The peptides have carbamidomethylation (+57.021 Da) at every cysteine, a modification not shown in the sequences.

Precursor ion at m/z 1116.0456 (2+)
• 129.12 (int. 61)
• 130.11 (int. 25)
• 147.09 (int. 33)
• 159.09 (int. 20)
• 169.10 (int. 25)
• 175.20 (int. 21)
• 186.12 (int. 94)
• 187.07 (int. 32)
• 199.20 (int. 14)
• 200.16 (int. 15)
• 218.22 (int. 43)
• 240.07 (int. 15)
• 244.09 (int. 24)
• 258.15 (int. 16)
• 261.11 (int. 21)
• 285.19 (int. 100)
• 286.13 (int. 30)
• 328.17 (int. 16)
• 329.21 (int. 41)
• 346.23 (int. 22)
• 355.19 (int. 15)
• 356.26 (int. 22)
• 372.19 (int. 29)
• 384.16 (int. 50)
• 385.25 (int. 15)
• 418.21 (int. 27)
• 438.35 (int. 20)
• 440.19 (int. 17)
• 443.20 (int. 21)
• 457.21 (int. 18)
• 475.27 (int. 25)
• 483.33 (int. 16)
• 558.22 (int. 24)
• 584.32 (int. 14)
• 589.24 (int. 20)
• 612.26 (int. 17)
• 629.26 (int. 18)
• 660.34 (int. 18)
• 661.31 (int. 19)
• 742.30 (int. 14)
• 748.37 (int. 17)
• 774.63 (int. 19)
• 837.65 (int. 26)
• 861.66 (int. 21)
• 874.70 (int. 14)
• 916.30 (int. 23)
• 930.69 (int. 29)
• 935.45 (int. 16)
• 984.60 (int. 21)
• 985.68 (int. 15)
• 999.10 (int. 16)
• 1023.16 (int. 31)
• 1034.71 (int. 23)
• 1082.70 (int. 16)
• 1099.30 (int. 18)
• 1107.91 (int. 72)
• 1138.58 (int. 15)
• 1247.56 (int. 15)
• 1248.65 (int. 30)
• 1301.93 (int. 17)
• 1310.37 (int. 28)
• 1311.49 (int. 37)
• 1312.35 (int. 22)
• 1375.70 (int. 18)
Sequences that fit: {"GEGQWALGYREPLNANEQAK": "99%"}
Monoisotopic mass: 2230.0767 Da
Share of listed intensity explained: 42%
Bonds covered: 13 of 19
Species: Mycolicibacterium smegmatis
Peak labels:
| m/z | ion |
|---|---|
| 129.12 | y1-18 |
| 147.09 | y1 |
| 169.10 | b2-18 |
| 200.16 | y2-18 |
| 218.22 | y2 |
| 244.09 | b3 |
| 328.17 | y3-18 |
| 329.21 | y3-17 |
| 346.23 | y3 |
| 355.19 | b4-17 |
| 372.19 | b4 |
| 457.21 | y4-18 |
| 475.27 | y4 |
| 558.22 | b5 |
| 589.24 | y5 |
| 612.26 | b6-17 |
| 629.26 | b6 |
| 660.34 | y6 |
| 742.30 | b7 |
| 837.65 | y15(2+) |
| 930.69 | y16(2+) |
| 984.60 | y9 |
| 985.68 | y9 13C |
| 1023.16 | y18(2+) |
| 1107.91 | parent-17(2+) |
| 1247.56 | b11 |

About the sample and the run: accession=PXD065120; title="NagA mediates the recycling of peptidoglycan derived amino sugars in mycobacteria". Sample from Mycolicibacterium smegmatis. Conditions of this sample: material: whole cells; medium: Middlebrook 7H9; time: mid-exponential phase (OD600 0.8); genotype: nagA deletion mutant. Protease for the digest: trypsin. The instrument used was Orbitrap Fusion. Fragment tolerance: 0.5 m/z.